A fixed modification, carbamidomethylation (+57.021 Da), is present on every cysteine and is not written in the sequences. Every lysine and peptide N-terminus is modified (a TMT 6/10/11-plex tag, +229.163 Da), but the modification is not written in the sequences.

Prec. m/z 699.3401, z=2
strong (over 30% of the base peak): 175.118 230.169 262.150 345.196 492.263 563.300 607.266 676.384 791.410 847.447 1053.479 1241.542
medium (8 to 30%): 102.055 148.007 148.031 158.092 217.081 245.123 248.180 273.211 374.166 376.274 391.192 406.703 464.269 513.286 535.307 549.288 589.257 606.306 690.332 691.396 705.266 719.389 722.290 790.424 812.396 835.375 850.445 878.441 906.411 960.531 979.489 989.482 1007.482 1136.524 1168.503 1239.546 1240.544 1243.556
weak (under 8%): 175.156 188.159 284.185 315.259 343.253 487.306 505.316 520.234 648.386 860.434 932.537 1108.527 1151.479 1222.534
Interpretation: DFALDSEESR (99%)
Modified residues: only the fixed ones
Elemental formula: C56[13C]4H93N14[15N]O23
Monoisotopic mass: 1396.6673 Da
Precursor error: -1.2 ppm
Backbone bonds with an ion: 9 of 9
Taxon: Mus musculus
Order not fixed by the main ion series: none
Peaks accounted for: 175.118 y1, 262.150 y2, 391.192 y3, 520.234 y4, 607.266 y5, 722.290 y6, 835.375 y7, 906.411 y8, 1053.479 y9, 345.196 b1, 492.263 b2, 563.300 b3, 676.384 b4, 791.410 b5, 878.441 b6, 1007.482 b7, 1136.524 b8, 158.092 y1-NH3, 245.123 y2-NH3, 374.166 y3-NH3, 589.257 y5-H2O, 705.266 y6-NH3, 860.434 b6-H2O, 989.482 b7-H2O, 464.269 a2, 535.307 a3, 648.386 a4, 850.445 a6, 979.489 a7, 1108.527 a8, 690.332 p-H2O++, 217.081 internal-SE, 102.055 imm(E), 230.169 whole tag

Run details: Source organism: Mus musculus. Sample conditions: strain: C57BL/6J; genotype: wild type. The protease here was trypsin. Note that the instrument was Orbitrap Fusion Lumos.